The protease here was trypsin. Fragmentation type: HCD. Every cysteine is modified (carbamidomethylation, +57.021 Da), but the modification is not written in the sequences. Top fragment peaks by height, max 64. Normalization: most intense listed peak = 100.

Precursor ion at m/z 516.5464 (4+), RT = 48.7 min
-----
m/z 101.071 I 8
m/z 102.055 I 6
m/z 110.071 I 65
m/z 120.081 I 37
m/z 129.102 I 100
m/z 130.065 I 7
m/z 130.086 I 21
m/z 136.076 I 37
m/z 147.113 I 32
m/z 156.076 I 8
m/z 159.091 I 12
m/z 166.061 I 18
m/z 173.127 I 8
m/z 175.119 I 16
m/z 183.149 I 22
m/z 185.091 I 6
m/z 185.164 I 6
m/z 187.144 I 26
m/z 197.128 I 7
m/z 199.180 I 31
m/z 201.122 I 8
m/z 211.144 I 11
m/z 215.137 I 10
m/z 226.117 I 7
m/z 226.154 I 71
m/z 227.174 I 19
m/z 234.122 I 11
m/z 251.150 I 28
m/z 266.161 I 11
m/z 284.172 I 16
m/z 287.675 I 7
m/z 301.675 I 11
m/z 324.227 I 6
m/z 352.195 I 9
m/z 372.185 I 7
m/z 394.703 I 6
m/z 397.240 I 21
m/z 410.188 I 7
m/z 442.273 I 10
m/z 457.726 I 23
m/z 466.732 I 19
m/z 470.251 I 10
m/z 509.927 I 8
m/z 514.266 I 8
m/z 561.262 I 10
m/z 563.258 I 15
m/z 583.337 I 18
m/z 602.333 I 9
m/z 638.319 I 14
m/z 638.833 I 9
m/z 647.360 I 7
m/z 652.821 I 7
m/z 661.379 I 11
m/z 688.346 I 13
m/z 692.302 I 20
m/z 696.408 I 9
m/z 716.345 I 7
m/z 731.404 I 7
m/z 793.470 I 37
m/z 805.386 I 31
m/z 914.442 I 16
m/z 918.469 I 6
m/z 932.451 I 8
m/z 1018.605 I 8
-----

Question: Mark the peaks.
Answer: y1 +K = 147.113; y2 +H = 284.172; y3 +W = 470.251; y4 +L = 583.337; y5 +I = 696.408; y6 +P = 793.470; y6^2 = 397.240; y8 +PK = 1018.605; y13^2 = 731.404; b2 +IH = 251.150; b3 +T = 352.195; b5 +IH = 602.333; b5^2 = 301.675; b7^2 +AN[Deamidated] = 394.703; b9 +GS = 932.451; b9^2 = 466.732; y1-H2O = 129.102; y1-NH3 = 130.086; y2-H2O = 266.161; b9-H2O = 914.442; b9-H2O^2 = 457.726; b10-H2O^2 = 514.266; int(PIL) = 324.227; int(PILWH) = 647.360; Imm-H = 110.071; Imm-W = 159.091

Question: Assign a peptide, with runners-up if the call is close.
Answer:
- IHTIHAN[Deamidated]GSLPKPILWHK, 99%

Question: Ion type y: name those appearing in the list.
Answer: y1, y2, y3, y4, y5, y6, y8 and y13.

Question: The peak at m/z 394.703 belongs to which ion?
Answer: m/z 394.703 is assigned as b7^2, that is, the first 7 residues (IHTIHAN), charge 2+.

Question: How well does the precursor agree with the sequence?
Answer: The calculated m/z equals 516.5442; accordingly, the error equals +4.3 ppm.